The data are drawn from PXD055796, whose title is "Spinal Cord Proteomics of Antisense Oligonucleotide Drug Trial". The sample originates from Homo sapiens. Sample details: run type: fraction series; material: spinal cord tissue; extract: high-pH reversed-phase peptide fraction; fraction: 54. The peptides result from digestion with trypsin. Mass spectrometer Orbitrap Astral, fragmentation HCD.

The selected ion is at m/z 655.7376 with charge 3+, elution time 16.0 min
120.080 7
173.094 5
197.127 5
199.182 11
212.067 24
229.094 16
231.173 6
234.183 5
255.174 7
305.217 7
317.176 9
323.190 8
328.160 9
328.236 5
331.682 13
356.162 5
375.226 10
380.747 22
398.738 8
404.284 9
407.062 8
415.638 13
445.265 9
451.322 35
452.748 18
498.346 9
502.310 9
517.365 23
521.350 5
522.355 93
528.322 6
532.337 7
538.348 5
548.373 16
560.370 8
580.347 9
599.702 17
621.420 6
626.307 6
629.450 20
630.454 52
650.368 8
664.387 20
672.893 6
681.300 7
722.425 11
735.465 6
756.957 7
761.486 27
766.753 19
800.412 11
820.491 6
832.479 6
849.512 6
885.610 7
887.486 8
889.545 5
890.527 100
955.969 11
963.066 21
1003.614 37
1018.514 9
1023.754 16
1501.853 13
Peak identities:
ion	m/z
y1 +K(tmtpro)	451.322
y2 +A	522.355
y3 +V	621.420
y4 +N	735.465
y5 +N	849.512
y7++ +LI	538.348
b1 +(tmtpro)-V	404.284
b2 +L	517.365
b3 +I	630.454
b4 +M	761.486
b5 +E	890.527
b6 +L	1003.614
y5-NH3	832.479
NN internal	229.094
NNV internal	328.160
Interpretation: (tmtpro)-VLIMELINNVAK(tmtpro) [99%]
Modifications: a TMTpro tag on the N-terminus and a TMTpro tag on K12
Theoretical neutral mass: 1964.1990 Da
Precursor error: -4.1 ppm
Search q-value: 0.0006
Protein match: ATP synthase F(1) complex subunit beta, mitochondrial (ATP5F1B, P06576)
Protein positions: 214-225
Neutral mass: 1964.191 Da
Specificity: one end was not made by the enzyme